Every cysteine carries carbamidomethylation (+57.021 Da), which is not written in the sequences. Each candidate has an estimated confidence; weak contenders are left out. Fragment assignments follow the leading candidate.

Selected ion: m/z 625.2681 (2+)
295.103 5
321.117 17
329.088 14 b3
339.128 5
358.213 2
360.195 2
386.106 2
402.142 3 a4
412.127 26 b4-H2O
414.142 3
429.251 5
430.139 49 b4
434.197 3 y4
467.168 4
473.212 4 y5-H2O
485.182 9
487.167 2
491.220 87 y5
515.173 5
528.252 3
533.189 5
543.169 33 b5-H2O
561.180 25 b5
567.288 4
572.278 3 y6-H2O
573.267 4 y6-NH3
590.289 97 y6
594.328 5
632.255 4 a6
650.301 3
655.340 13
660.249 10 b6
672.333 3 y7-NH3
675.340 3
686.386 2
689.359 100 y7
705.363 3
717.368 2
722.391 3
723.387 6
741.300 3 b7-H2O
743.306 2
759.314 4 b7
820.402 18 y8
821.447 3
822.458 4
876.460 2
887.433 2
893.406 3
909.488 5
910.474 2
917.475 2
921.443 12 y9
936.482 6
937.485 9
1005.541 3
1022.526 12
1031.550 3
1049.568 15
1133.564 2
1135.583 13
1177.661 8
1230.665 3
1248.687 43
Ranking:
1. (pyro)-QGCTMVVGSDGR (0.99)
Mods: cyclisation to pyroglutamate on the N-terminus | Elemental formula: C48H80N16O19S2 | Monoisotopic mass: 1248.5227 Da | Precursor mass error: -0.8 ppm | Matched intensity: 66% | Cleavages seen: 6 of 11 | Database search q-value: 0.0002 | Protein: Phosphoglucomutase-like protein 5 (PGM5, Q15124) | Position in protein: 58-69 | Observed mass: 1248.522 Da | Stretches of unproven order: Q1-C3, S9-R12

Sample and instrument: Origin (species): Homo sapiens. Proteolytic enzyme: trypsin. The experiment used timsTOF Pro as its mass spectrometer. Fragments with a clear isotope pattern were recalculated as singly charged ions.